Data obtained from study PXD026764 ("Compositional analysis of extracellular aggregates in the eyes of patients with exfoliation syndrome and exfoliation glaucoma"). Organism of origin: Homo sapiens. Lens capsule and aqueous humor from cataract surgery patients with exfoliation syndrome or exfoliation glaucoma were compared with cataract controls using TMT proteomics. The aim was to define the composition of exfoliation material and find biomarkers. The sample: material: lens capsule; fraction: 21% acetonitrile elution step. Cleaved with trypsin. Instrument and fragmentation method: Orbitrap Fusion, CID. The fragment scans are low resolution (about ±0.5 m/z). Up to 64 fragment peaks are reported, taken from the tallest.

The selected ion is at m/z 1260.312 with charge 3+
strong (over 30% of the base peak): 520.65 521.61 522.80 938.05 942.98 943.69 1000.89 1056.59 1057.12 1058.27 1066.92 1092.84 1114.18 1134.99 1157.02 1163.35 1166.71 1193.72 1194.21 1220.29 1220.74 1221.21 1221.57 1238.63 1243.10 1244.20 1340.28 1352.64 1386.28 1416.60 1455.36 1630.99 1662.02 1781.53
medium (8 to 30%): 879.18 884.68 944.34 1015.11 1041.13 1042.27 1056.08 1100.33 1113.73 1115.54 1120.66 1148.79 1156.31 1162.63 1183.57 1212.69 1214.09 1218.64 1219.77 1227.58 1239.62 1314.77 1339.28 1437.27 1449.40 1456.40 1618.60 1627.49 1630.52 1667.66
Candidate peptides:
  (tmt)-REEEANVVLTGTVEEILNVDPVQHTYSC(triox)K(tmt)	0.35
  none of these	0.65
Precursor neutral mass: 3777.914 Da
Fragment assignments:
| m/z | ion |
|---|---|
| 879.18 | b14(2+) |
| 943.69 | b15(2+) |
| 1113.73 | b18(2+) |
| 1157.02 | b8 |
| 1163.35 | b19(2+) |
| 1220.74 | b20(2+) |
| 1243.10 | y8 |
| 1244.20 | y8 13C |